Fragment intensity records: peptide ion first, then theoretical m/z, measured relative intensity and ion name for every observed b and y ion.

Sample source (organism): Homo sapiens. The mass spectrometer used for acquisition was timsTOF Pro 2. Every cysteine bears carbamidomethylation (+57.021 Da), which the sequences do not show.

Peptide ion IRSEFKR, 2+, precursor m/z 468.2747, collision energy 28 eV
(450.282 19) <y3>
(486.267 23) <b4>
(633.336 43) <b5>
(666.357 92) <y5>
(761.430 100) <b6>

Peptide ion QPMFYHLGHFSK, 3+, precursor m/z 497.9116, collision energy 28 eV
(381.213 52) <y3>
(494.754 41) <y8^2+>
(518.272 71) <y4>
(568.288 100) <y9^2+>
(575.294 55) <y5>
(688.378 36) <y6>
(825.437 29) <y7>

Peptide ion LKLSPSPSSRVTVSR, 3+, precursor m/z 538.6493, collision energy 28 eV
(242.186 4) <b2>
(270.181 17) <b5^2+>
(355.270 4) <b3>
(359.222 15) <y6^2+>
(442.302 13) <b4>
(446.254 16) <y8^2+>
(462.267 9) <y4>
(494.780 22) <y9^2+>
(538.296 23) <y10^2+>
(561.336 7) <y5>
(586.823 100) <y11^2+>
(630.339 44) <y12^2+>
(686.881 96) <y13^2+>
(750.928 28) <y14^2+>

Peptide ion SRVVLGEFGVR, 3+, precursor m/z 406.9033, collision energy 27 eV
(244.140 57) <b2>
(274.187 100) <y2>
(343.209 96) <b3>
(442.277 14) <b4>
(478.277 25) <y4>
(555.361 30) <b5>
(612.383 68) <b6>
(664.341 31) <y6>
(741.425 30) <b7>

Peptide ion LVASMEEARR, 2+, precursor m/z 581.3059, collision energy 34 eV
(284.197 41) <b3>
(331.220 23) <y2>
(371.229 36) <b4>
(402.257 100) <y3>
(502.269 11) <b5>
(531.300 48) <y4>
(631.312 30) <b6>
(660.342 52) <y5>
(760.355 50) <b7>
(791.383 25) <y6>
(878.415 79) <y7>
(949.452 73) <y8>
(987.493 53) <b9>
(1048.520 14) <y9>

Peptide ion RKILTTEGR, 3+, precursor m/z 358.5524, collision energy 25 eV
(232.140 26) <y2>
(285.203 46) <b2>
(361.183 82) <y3>
(398.287 36) <b3>
(462.231 55) <y4>
(511.371 23) <b4>
(563.278 100) <y5>